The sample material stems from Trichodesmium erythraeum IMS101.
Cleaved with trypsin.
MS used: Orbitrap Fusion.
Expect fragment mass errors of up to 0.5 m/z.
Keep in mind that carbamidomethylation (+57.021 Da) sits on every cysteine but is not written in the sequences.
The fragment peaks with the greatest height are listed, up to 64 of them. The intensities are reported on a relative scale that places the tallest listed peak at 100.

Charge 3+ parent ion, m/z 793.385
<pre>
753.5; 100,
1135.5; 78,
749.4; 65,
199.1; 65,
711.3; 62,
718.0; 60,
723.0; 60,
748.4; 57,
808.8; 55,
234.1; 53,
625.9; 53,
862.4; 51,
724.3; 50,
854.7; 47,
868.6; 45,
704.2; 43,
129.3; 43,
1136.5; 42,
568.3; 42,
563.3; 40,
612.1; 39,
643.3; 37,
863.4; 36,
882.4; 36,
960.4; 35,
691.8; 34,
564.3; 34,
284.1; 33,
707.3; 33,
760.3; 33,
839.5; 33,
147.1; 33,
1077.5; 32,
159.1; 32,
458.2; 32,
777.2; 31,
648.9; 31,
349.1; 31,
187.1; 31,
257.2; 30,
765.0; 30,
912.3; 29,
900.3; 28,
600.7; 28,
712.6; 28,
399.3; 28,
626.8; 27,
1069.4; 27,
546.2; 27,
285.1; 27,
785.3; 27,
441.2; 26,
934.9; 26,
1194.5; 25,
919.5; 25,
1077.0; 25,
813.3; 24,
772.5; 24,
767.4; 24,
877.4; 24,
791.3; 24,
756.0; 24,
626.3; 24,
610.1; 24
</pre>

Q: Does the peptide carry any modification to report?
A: The answer is no.

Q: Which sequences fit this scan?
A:
1. LIPWDQEEDFGEKVETIDSK (secure)

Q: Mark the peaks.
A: b6 = 753.5, a2 = 199.1, y18+++ = 718.0, y2 = 234.1, y5 = 563.3, b7 = 882.4, y1 = 147.1, imm W = 159.1, y3 = 349.1, y5-NH3 = 546.2, b13-H2O++ = 785.3, y16++ = 934.9, y8 = 919.5, y18++ = 1077.0, y14++ = 813.3, y15++ = 877.4, y7 = 791.3, y19+++ = 756.0

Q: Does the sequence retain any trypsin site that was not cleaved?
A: 1; cleavage was missed after K13.